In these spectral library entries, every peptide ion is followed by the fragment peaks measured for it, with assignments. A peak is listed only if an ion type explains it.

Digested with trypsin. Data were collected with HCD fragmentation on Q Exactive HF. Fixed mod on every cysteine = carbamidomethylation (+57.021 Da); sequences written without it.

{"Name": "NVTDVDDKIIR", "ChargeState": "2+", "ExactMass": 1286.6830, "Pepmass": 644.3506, "productMz": [175.119,186.124,214.119,529.379,537.792,759.439,858.514,973.540,1074.580], "abundance": [0.35,1.00,0.25,0.26,0.13,0.21,0.21,0.26,0.52], "ann": ["y1+","a2+","b2+","y4+","y9++","y6+","y7+","y8+","y9+"]}
Match probability: 0.99

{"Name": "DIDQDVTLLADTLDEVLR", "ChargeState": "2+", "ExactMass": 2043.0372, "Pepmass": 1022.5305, "productMz": [175.120,201.124,244.093,359.121,587.233,744.429,845.475,960.498,1031.536,1144.637,1257.703,1358.754,1359.746], "abundance": [0.18,0.17,0.11,0.44,0.20,0.14,0.22,0.47,0.74,1.00,0.48,0.53,0.61], "ann": ["y1+","a2+","DQ internal","DQD internal","b5+","y6+","y7+","y8+","y9+","y10+","y11+","y12+","y12+ iso1"]}
Match probability: 0.99

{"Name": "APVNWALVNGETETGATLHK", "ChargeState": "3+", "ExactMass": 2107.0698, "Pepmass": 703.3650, "productMz": [147.113,159.092,169.097,213.087,214.119,231.096,266.161,284.172,311.170,372.166,382.208,397.258,497.251,498.307,540.297,568.288,569.340,620.296,626.364,639.324,681.374,709.393,724.411,727.410,735.384,752.409,834.459,838.446,851.480,856.451,939.490,957.500,1125.562,1143.568,1257.612], "abundance": [0.18,0.16,0.24,0.16,0.16,0.17,0.26,0.56,0.28,0.28,0.20,0.16,0.13,0.19,0.21,0.43,0.16,0.16,0.75,0.41,0.19,0.17,0.14,1.00,0.32,0.59,0.19,0.22,0.43,0.52,0.16,0.90,0.13,0.32,0.32], "ann": ["y1+","W immonium","b2+","ET-H2O internal","VN internal","ET internal","y2-H2O+","y2+","PVN internal","NWA internal","b4+","y3+","PVNW internal","y4+","a5+","b5+","y5+","y12-H2O++","y6+","b6+","PVNWAL internal","y7-H2O+","a7+","y7+","y14++","b7+","b8-NH3+","y8-H2O+","b8+","y8+","y9-H2O+","y9+","y11-H2O+","y11+","y12+"]}
Match probability: 0.99

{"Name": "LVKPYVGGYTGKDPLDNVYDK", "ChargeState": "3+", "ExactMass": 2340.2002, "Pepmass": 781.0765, "productMz": [185.165,213.160,262.142,360.191,417.215,425.204,539.282,638.314,710.357,753.341,821.390,952.455,963.477,1000.981,1078.509,1263.619], "abundance": [0.48,0.15,0.20,0.16,0.21,0.37,0.18,0.46,0.34,0.22,0.23,0.18,1.00,0.85,0.29,0.26], "ann": ["a2+","b2+","y2+","PYV internal","PYVG internal","y3+","PLDNV internal","y5+","y19+++","y6+","y15++","y17++","y8+","y18++","y9+","y11+"]}
Match probability: 0.99